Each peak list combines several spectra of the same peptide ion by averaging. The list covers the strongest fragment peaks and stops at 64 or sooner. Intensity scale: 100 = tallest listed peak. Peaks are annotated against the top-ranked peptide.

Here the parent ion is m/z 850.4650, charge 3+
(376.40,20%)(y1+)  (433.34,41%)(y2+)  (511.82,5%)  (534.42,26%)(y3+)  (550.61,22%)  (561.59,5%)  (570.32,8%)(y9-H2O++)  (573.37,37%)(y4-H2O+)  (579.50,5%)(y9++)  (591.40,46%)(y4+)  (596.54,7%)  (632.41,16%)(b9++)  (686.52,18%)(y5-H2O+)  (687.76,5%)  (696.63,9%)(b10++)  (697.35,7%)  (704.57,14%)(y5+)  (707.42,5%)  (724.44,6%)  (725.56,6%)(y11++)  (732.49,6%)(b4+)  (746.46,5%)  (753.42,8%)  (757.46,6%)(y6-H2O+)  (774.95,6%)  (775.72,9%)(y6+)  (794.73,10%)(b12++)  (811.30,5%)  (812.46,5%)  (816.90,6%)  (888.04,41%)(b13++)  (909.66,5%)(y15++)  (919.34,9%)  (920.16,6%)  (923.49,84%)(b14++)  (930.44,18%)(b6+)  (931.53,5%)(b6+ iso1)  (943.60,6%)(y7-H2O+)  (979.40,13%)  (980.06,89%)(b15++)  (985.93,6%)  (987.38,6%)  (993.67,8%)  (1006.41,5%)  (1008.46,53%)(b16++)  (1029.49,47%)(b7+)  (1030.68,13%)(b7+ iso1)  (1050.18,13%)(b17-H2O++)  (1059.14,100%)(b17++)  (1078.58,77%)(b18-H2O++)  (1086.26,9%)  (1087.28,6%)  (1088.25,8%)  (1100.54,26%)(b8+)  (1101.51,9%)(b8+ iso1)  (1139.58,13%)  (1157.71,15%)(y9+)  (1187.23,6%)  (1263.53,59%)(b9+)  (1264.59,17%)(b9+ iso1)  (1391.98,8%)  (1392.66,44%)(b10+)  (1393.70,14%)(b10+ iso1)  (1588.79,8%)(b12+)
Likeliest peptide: (+229.16)-DWSNVVVAYEPVWAIGTGK(+229.16)
Chance of being right: 99%
Lower-ranked matches: n/a
Mods: a TMT 6/10/11-plex tag on the N-terminus and a TMT 6/10/11-plex tag on K19
Monoisotopic mass: 2548.3732 Da
Matched intensity: 84%
Bond coverage: 13 of 18
Taxon: Zea mays

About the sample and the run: Derived from Zea mays. The fragmentation method was CID. Low-resolution MS/MS; allow 0.5 m/z on fragment masses.